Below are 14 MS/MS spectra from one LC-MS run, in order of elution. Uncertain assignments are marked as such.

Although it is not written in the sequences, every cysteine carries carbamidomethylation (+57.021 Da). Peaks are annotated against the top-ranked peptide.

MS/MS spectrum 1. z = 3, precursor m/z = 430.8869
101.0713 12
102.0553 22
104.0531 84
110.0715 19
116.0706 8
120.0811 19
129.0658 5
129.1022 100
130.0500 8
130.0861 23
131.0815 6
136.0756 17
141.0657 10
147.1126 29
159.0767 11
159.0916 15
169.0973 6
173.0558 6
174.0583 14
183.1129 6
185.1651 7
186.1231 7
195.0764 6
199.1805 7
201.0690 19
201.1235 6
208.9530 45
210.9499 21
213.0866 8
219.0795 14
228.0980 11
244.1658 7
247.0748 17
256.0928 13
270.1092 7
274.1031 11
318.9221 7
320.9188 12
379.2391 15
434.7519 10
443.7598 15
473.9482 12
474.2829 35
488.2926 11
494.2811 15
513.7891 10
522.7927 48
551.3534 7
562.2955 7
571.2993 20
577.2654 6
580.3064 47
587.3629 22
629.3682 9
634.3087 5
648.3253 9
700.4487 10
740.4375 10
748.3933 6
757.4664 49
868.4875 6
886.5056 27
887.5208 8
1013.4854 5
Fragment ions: Imm-Q (101.0713), Imm-E (102.0553), Imm-M (104.0531), y1-H2O (129.1022), y1-NH3 (130.0861), int. GT-CO (131.0815), int. GT-H2O (141.0657), y1 (147.1126), int. GT (159.0767), int. DG (173.0558), a2 (219.0795), b2 (247.0748), int. DGT-H2O (256.0928), int. DGT (274.1031), y7(2+) (379.2391), y8-H2O(2+) (434.7519), y8(2+) (443.7598), y4 (488.2926), y9(2+) (494.2811), y10-H2O(2+) (513.7891), y10(2+) (522.7927), y11-H2O(2+) (571.2993), y11(2+) (580.3064), y5 (587.3629), y6 (700.4487), y7-NH3 (740.4375), y7 (757.4664), y8 (886.5056)
Ranked matches:
- MDGTEGLVRGQK	very high, 99%
Modifications: none; Calculated monoisotopic mass: 1289.6398 Da; Cleavages seen: 9 of 11; Species: Homo sapiens; Observed mass: 1289.639 Da; Residues the ladder does not order: R9-Q11

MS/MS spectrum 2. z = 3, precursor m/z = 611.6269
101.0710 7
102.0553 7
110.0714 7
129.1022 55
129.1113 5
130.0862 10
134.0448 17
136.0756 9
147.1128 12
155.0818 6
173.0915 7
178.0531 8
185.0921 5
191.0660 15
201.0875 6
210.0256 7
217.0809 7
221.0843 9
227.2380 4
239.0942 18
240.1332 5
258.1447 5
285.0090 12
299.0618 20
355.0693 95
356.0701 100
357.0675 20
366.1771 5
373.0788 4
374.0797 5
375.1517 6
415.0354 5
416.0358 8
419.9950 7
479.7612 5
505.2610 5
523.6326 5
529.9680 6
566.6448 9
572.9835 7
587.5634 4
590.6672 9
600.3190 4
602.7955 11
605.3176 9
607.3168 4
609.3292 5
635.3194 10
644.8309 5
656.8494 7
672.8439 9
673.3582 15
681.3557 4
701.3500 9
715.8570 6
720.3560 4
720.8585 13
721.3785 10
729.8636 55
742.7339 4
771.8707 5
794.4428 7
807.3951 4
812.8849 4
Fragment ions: y1 (134.0448), b2 (155.0818), y2 (191.0660), b5 (366.1771), y4 (375.1517), b17-H2O(2+) (635.3194), b18(2+) (672.8439), b19(2+) (701.3500), b20-H2O(2+) (720.8585), b20(2+) (729.8636)
Ranked matches:
- GPGPGGPGGAGVAR(me)GGAGGGPSGD	very low, 30%
Observed mass: 1831.859 Da

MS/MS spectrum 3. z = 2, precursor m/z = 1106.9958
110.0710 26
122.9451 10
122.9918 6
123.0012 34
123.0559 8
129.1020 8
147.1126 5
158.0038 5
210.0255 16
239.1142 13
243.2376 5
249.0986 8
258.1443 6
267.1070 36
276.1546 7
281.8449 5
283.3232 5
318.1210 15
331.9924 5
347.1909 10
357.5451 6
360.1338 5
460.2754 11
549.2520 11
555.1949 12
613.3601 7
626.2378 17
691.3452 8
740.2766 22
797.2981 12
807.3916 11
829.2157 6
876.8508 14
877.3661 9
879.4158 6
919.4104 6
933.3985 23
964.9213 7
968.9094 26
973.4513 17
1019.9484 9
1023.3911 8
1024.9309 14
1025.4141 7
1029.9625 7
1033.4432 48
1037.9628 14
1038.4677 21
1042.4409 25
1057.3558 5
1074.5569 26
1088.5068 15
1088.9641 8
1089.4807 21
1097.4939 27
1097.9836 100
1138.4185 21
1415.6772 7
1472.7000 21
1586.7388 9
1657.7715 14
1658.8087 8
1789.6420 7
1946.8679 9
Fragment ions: Imm-H (110.0710), y1-H2O (129.1020), y1 (147.1126), a2 (239.1142), b2-H2O (249.0986), y2-H2O (258.1443), b2 (267.1070), y2 (276.1546), y3 (347.1909), int. CQA (360.1338), y4 (460.2754), b4 (555.1949), b5 (626.2378), y6 (691.3452), b6 (740.2766), b7 (797.2981), b15(2+) (876.8508), b16(2+) (933.3985), y17-NH3(2+) (964.9213), b17(2+) (968.9094), y17(2+) (973.4513), b9 (1023.3911), b18-NH3(2+) (1024.9309), b18(2+) (1033.4432), y18(2+) (1037.9628), y18(2+) iso1 (1038.4677), y9 (1074.5569), parent-H2O(2+) (1097.4939), parent-NH3(2+) (1097.9836), b10 (1138.4185), y12 (1415.6772), y13 (1472.7000), y14 (1586.7388), y15 (1657.7715)
Ranked matches:
- HECQANGPEDLNRACIAEK via the M+1 peak	very high, 99%
Modifications: only the fixed ones; Calculated monoisotopic mass: 2210.9797 Da; Cleavages seen: 13 of 18; Species: Homo sapiens; Observed mass: 2211.977 Da (M+1 peak); Residues the ladder does not order: C3-Q4, P8-E9, L11-R13, A14-C15

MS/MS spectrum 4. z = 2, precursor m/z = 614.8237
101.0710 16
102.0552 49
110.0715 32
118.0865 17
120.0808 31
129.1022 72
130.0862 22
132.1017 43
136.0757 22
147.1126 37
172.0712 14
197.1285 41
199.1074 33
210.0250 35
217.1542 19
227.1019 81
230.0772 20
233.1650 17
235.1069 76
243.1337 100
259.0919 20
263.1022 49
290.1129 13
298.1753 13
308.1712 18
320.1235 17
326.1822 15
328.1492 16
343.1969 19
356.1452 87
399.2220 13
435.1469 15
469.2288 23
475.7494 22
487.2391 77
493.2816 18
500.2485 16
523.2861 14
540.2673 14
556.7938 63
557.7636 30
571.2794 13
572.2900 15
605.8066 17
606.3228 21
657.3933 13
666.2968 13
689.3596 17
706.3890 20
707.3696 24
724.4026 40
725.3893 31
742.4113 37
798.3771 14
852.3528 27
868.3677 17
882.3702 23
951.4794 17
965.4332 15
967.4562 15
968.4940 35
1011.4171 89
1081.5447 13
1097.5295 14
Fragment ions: a1 (101.0710), Imm-E (102.0552), y1 (132.1017), y2-H2O (243.1337), int. PVT (298.1753), b3-H2O (326.1822), int. TPE (328.1492), int. PEE (356.1452), int. PVTT (399.2220), y4-H2O (469.2288), b9-H2O(2+) (475.7494), y4 (487.2391), b5-NH3 (523.2861), b10-H2O(2+) (540.2673), parent-NH3(2+) (606.3228), b7-H2O (724.4026), b7-NH3 (725.3893), b7 (742.4113), b9-NH3 (951.4794), b9 (968.4940), b10 (1097.5295)
Ranked matches:
- QSKPVTTPEEI	low, 60%
Observed mass: 1227.633 Da

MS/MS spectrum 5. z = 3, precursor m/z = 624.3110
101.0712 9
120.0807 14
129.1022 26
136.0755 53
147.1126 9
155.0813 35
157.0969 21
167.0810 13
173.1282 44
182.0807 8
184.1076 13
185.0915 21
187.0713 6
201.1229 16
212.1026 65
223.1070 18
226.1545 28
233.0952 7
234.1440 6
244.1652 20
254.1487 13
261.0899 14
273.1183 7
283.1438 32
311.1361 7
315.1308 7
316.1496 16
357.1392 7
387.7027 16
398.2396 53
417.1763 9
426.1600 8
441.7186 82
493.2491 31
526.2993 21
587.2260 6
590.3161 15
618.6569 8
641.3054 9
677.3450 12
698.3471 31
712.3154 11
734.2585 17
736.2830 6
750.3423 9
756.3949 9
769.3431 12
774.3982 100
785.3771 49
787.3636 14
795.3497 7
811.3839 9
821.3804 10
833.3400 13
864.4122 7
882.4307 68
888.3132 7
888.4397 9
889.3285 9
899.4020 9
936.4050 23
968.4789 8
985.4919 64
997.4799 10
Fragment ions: Imm-Q (101.0712), y1-H2O (129.1022), y1 (147.1126), y3-H2O(2+) (157.0969), a2 (173.1282), b2 (201.1229), y2-H2O (226.1545), y2 (244.1652), int. GVP (254.1487), int. QSG (273.1183), int. DAQ (315.1308), b3 (316.1496), y8(2+) (387.7027), y10(2+) (493.2491), y6 (590.3161), y7 (677.3450), b9-H2O (769.3431), y8 (774.3982), b9 (787.3636), y9 (888.4397), y10 (985.4919)
Ranked matches:
- SIDAQSGAGVPNPSTSASPK	very high, 99%
Modifications: none; Calculated monoisotopic mass: 1869.9068 Da; Cleavages seen: 10 of 19; Species: Homo sapiens; Observed mass: 1869.911 Da; Residues the ladder does not order: S1-I2, A4-G9, T15-S18

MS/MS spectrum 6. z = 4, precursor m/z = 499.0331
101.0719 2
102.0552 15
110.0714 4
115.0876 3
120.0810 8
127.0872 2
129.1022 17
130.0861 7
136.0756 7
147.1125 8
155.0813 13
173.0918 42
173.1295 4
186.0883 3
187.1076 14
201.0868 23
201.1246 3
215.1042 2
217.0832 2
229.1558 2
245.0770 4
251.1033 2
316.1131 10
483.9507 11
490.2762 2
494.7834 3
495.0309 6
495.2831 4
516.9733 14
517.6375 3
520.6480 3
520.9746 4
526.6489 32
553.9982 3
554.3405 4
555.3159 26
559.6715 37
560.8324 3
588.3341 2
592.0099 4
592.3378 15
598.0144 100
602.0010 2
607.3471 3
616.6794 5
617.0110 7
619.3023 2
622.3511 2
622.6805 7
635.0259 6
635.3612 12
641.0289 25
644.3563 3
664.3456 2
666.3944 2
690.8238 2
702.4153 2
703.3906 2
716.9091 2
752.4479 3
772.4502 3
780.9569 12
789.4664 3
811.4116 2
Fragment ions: Imm-Q (101.0719), Imm-E (102.0552), int. PG-CO (127.0872), y1-H2O (129.1022), y1-NH3 (130.0861), y1 (147.1125), int. PG (155.0813), a2 (173.0918), y2-NH3 (187.1076), b2 (201.0868), int. DV (215.1042), int. ED-CO (217.0832), int. ED (245.0770), b3 (316.1131), y14(3+) (526.6489), y5 (554.3405), y15(3+) (559.6715), y16(3+) (598.0144), y17(3+) (641.0289), y13-NH3(2+) (752.4479), y14-NH3(2+) (780.9569), y14(2+) (789.4664)
Ranked matches:
- AEDVGTAQRLLQRPRPGK via the M+1 peak	high, 90%
Modifications: none; Calculated monoisotopic mass: 1991.1025 Da; Cleavages seen: 6 of 17; Species: Homo sapiens; Observed mass: 1992.103 Da (M+1 peak); Residues the ladder does not order: G5-R13, P14-G17

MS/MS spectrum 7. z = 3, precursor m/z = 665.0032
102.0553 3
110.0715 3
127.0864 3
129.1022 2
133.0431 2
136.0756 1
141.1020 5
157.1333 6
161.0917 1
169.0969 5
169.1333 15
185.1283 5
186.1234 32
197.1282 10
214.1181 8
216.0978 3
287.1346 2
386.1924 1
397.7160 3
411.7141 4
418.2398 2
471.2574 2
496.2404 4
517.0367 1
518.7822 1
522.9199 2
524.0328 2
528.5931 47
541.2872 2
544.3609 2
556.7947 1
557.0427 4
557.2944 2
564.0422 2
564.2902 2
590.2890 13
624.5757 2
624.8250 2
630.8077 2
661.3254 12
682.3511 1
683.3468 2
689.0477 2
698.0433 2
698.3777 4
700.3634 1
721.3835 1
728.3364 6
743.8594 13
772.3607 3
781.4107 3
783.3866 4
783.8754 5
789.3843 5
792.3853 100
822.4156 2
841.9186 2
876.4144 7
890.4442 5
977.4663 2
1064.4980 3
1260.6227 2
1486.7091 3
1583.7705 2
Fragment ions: Imm-E (102.0553), y1-H2O (129.1022), int. VP-CO (169.1333), a2 (186.1234), int. VP (197.1282), b2 (214.1181), y4 (544.3609), y11(2+) (630.8077), y13(2+) (743.8594), y14-H2O(2+) (783.3866), y14-NH3(2+) (783.8754), y14(2+) (792.3853), y15(2+) (841.9186), y16(2+) (890.4442), y11 (1260.6227), y13 (1486.7091), y14 (1583.7705)
Ranked matches:
- NVPVPPEGSEANEELRQK	high, 90%
Modifications: none; Calculated monoisotopic mass: 1991.9912 Da; Cleavages seen: 6 of 17; Species: Homo sapiens; Observed mass: 1991.988 Da; Residues the ladder does not order: N1-V2, P6-E7, G8-E14, L15-K18

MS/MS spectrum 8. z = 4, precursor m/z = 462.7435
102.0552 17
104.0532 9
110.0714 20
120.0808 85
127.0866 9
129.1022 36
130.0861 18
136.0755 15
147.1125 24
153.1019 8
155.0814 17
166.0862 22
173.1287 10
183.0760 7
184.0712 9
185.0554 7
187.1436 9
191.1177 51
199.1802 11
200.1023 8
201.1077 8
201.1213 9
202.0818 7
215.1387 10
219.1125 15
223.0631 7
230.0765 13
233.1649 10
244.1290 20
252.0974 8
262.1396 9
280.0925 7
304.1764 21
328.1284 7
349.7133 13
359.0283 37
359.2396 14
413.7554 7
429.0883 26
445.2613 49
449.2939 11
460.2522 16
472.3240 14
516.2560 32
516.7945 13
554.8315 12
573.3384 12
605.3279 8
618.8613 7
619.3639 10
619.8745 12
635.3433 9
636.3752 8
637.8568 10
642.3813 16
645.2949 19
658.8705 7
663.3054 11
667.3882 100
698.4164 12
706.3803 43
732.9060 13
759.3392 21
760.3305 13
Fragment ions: Imm-E (102.0552), Imm-M (104.0532), Imm-H (110.0714), a2 (202.0818), b2 (230.0765), y3 (359.2396), y11(3+) (445.2613), y4 (472.3240), y9(2+) (554.8315), y10(2+) (618.8613), y10(2+) iso1 (619.3639), y11-NH3(2+) (658.8705), y11(2+) (667.3882), y12(2+) (732.9060)
Ranked matches:
- NDGPMPQTREHLLLAR	high, 90%
Modifications: none; Calculated monoisotopic mass: 1846.9472 Da; Cleavages seen: 7 of 15; Species: Homo sapiens; Observed mass: 1846.945 Da; Residues the ladder does not order: N1-D2, G3-P4, T8-L12, L14-R16

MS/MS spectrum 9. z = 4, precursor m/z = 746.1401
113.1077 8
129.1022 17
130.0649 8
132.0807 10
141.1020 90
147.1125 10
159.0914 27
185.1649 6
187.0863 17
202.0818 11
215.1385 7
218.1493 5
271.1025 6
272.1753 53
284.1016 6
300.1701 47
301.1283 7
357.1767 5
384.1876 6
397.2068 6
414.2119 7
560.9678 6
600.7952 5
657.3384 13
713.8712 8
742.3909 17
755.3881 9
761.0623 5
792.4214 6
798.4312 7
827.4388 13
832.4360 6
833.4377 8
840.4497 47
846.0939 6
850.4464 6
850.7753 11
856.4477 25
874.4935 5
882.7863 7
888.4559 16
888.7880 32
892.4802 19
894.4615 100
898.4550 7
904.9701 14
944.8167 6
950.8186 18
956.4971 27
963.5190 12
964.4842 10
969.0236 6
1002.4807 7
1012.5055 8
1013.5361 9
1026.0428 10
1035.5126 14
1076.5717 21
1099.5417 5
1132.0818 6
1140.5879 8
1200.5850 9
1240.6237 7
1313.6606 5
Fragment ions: y1-H2O (129.1022), y1 (147.1125), Imm-W (159.0914), int. NS (202.0818), int. LT (215.1385), y2 (218.1493), a2 (272.1753), b2 (300.1701), int. WN (301.1283), b3 (414.2119), y10(2+) (600.7952), y11(2+) (657.3384), y12(2+) (713.8712), y13(2+) (742.3909), y21(3+) (798.4312), y22(3+) (827.4388), y15(2+) (840.4497), y23(3+) (856.4477), y24(3+) (894.4615), y7 (898.4550), y16(2+) (904.9701), y25(3+) (956.4971), y17(2+) (969.0236), y8 (1012.5055), y18(2+) (1026.0428), y19(2+) (1076.5717), y9 (1099.5417), y20-NH3(2+) (1132.0818), y20(2+) (1140.5879), y10 (1200.5850), y11 (1313.6606)
Ranked matches:
- IWNSSLQTNKEPVGILTSNHRNSWAK via the M+1 peak	very high, 99%
Modifications: none; Calculated monoisotopic mass: 2979.5315 Da; Cleavages seen: 20 of 25; Species: Homo sapiens; Observed mass: 2980.531 Da (M+1 peak); Residues the ladder does not order: P12-V13, H20-W24

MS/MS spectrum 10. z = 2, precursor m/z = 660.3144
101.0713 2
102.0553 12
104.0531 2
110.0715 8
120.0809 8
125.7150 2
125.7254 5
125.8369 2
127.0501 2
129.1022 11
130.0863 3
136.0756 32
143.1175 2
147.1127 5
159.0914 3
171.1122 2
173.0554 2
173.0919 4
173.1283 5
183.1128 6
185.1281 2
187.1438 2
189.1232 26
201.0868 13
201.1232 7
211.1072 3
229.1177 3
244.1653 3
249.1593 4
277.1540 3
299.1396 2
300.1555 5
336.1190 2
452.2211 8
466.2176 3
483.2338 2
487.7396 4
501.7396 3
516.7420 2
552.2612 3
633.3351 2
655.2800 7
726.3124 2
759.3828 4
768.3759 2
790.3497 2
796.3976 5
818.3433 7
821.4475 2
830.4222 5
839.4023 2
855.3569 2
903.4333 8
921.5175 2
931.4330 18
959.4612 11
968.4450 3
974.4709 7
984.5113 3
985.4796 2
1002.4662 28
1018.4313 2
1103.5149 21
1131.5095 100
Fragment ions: Imm-E (102.0553), Imm-Y (136.0756), y2-H2O (171.1122), b2 (173.0554), int. AE-CO (173.0919), int. LA (185.1281), y2 (189.1232), int. AE (201.0868), int. EV-CO (201.1232), int. EV-H2O (211.1072), int. EV (229.1177), int. YL-CO (249.1593), int. YL (277.1540), y3-H2O (300.1555), b3 (336.1190), b7(2+) (466.2176), int. YYR (483.2338), b8(2+) (501.7396), b5 (655.2800), a6 (790.3497), b6 (818.3433), y7 (821.4475), a7 (903.4333), b7 (931.4330), a8 (974.4709), y8 (984.5113), b8 (1002.4662), a9 (1103.5149), b9 (1131.5095)
Ranked matches:
- GDYYRYLAEVA	very high, 99%
Modifications: none; Calculated monoisotopic mass: 1318.6194 Da; Cleavages seen: 8 of 10; Observed mass: 1318.614 Da; Residues the ladder does not order: G1-D2, V10-A11

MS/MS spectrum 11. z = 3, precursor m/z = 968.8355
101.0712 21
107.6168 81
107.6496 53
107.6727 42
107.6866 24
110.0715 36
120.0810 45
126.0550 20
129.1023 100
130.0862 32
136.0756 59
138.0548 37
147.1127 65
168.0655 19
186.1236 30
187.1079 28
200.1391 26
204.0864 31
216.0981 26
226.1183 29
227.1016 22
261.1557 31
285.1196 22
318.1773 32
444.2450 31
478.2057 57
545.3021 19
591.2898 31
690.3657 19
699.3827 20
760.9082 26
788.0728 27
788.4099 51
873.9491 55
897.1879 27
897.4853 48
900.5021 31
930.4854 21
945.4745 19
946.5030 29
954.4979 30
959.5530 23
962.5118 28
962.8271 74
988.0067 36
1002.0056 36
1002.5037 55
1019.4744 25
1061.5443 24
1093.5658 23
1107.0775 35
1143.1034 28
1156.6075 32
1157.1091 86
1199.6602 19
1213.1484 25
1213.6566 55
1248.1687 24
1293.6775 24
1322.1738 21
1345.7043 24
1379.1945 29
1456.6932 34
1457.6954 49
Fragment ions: Imm-H (110.0715), y1-H2O (129.1023), y1-NH3 (130.0862), y1 (147.1127), a2 (186.1236), y2 (261.1557), y3 (318.1773), y4 (478.2057), y5 (591.2898), y6 (690.3657), y8 (900.5021), b15(2+) (945.4745), parent-NH3(3+) (962.5118), b16(2+) (1002.0056), b16(2+) iso1 (1002.5037), b8 (1019.4744), b18(2+) (1107.0775), b19(2+) (1156.6075), b19(2+) iso1 (1157.1091), b20(2+) (1213.1484), b20(2+) iso1 (1213.6566)
Ranked matches:
- NVPNWHRDLVRVCENIPIVLCGNK via the M+2 peak	high, 90%
Modifications: only the fixed ones; Calculated monoisotopic mass: 2901.4854 Da; Cleavages seen: 9 of 23; Species: Homo sapiens; Observed mass: 2903.485 Da (M+2 peak); Residues the ladder does not order: N1-D8, L9-N15, P17-I18

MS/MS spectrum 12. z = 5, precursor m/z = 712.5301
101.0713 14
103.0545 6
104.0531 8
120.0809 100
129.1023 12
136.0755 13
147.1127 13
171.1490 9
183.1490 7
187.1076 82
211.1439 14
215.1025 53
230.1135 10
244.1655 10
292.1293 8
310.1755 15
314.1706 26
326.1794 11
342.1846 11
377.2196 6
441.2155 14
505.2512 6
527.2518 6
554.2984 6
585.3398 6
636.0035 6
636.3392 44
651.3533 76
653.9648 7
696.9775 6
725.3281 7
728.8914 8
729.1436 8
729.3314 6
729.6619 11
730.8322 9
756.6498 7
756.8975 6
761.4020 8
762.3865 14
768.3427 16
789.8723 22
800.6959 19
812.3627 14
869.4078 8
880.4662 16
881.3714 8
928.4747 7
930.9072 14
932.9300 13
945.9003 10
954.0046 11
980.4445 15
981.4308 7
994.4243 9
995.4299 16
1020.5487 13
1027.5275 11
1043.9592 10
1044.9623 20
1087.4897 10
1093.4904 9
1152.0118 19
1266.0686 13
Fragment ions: Imm-Q (101.0713), Imm-M (104.0531), Imm-F (120.0809), y1-H2O (129.1023), Imm-Y (136.0755), y1 (147.1127), int. PL-CO (183.1490), a2 (187.1076), int. PL (211.1439), b2 (215.1025), int. TQ (230.1135), y2 (310.1755), b3 (314.1706), y5(2+) (326.1794), int. PLM (342.1846), y3 (441.2155), int. PLMY (505.2512), y4 (554.2984), y5 (651.3533), b18(3+) (725.3281), y6-NH3 (762.3865), b19(3+) (768.3427), b20(3+) (800.6959), y7 (880.4662), y8 (1027.5275), b18(2+) (1087.4897), b19(2+) (1152.0118), b21(2+) (1266.0686)
Ranked matches:
- DVVVDLVCYRRN(deam)GHNEMDEPMFTQPLMYK via the M+1 peak	moderate, 70%
- DVVVDLVCYRRNGHN(deam)EMDEPMFTQPLMYK via the M+1 peak	very low, 20%
Species: Homo sapiens; Observed mass: 3557.614 Da (M+1 peak)

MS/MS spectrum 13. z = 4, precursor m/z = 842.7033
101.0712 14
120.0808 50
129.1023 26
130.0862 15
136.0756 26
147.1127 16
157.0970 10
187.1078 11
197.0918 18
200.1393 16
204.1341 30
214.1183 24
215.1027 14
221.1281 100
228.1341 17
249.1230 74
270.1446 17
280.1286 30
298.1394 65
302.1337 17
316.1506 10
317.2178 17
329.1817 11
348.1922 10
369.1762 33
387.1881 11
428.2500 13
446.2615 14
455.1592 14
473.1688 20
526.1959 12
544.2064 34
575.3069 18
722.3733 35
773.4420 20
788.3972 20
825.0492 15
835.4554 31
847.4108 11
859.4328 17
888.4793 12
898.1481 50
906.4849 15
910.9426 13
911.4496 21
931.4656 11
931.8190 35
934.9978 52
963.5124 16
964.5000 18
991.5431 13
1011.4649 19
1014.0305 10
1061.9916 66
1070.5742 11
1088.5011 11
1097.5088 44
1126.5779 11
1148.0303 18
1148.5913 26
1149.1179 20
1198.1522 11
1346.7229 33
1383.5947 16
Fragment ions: Imm-Q (101.0712), Imm-F (120.0808), y1-H2O (129.1023), y1-NH3 (130.0862), Imm-Y (136.0756), y1 (147.1127), a2 (221.1281), int. LGG (228.1341), b2 (249.1230), int. TPA (270.1446), int. PAE-H2O (280.1286), int. PAE (298.1394), int. NIT (329.1817), b3 (348.1922), int. N(deam)GLT (387.1881), int. VNIT (428.2500), y9 (888.4793), y26(3+) (898.1481), y18(2+) (964.5000), y19(2+) (1014.0305), y20(2+) (1070.5742), y23(2+) (1198.1522), y26(2+) (1346.7229)
Ranked matches:
- TFVNITPAEVGVLVGKDRSSFYVN(deam)GLTLGGQK	low, 40%
Observed mass: 3366.784 Da

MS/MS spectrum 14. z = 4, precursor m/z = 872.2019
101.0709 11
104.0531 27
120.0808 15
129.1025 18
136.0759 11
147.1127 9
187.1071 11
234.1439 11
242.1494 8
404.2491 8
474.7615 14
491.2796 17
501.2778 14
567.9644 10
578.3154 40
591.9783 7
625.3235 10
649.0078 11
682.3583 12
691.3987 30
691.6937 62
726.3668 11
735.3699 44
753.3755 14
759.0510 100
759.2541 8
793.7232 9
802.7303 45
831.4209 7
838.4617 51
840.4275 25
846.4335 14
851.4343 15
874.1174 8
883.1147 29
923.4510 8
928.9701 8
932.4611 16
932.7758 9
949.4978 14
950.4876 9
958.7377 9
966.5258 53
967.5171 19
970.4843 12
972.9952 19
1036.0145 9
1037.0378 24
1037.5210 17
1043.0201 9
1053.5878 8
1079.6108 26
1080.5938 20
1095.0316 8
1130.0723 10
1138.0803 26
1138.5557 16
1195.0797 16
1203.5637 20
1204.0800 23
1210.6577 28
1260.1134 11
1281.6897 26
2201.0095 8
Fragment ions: Imm-Q (101.0709), Imm-M (104.0531), Imm-F (120.0808), y1-H2O (129.1025), Imm-Y (136.0759), y1 (147.1127), y2 (234.1439), int. LQ (242.1494), y4 (404.2491), y9-H2O(2+) (474.7615), y5 (491.2796), b8(2+) (501.2778), b14(3+) (567.9644), y6 (578.3154), b16(3+) (625.3235), b17(3+) (649.0078), y7 (691.3987), b18(3+) (691.6937), b19(3+) (735.3699), b20(3+) (759.0510), b21(3+) (802.7303), y8 (838.4617), b22(3+) (840.4275), b14(2+) (851.4343), b23(3+) (883.1147), b16-NH3(2+) (928.9701), y9-NH3 (949.4978), y9 (966.5258), b17(2+) (972.9952), b18(2+) (1037.0378), y10 (1079.6108), b20(2+) (1138.0803), b21-NH3(2+) (1195.0797), y11 (1210.6577), y12 (1281.6897)
Ranked matches:
- SYLRLRPDRVAMQDATAQMAMLQFISSGLSK via the M+1 peak	high, 95%
Modifications: none; Calculated monoisotopic mass: 3483.7789 Da; Cleavages seen: 16 of 30; Species: Homo sapiens; Observed mass: 3484.778 Da (M+1 peak); Residues the ladder does not order: S1-D8, R9-D14, A15-T16, G28-L29

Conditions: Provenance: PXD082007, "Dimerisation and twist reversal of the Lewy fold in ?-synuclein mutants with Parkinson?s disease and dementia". The sample was sourced from Homo sapiens. Enzyme used for proteolysis: trypsin. Frag. method: HCD.